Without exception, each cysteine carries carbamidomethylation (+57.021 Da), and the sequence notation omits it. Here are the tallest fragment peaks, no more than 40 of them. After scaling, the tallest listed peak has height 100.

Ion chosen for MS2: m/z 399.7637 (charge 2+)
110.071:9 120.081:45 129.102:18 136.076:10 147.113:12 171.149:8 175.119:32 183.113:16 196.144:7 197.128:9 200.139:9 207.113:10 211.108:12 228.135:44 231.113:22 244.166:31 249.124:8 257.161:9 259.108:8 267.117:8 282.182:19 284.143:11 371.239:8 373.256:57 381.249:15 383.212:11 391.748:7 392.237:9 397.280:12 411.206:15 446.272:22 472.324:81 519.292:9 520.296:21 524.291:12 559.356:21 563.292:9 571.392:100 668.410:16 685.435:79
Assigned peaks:
- y1 +R, 175.119
- y3 +VV, 373.256
- y4 +V, 472.324
- y5 +V, 571.392
- y6 +N, 685.435
- b2 +LN, 228.135
- y2-NH3, 257.161
- y6-NH3, 668.410
- b2-NH3, 211.108
- a2, 200.139
- int(VVVV), 397.280
Assignment: LNVVVVR
How sure: very strong
PTMs: none | Precursor mass error: +0.7 ppm | Intensity explained: 52% | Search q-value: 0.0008 | Order not shown by the fragments: none

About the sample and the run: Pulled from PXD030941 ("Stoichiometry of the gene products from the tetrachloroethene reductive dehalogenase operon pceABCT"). Protease: trypsin. Mass spectrometer: Orbitrap Exploris 480.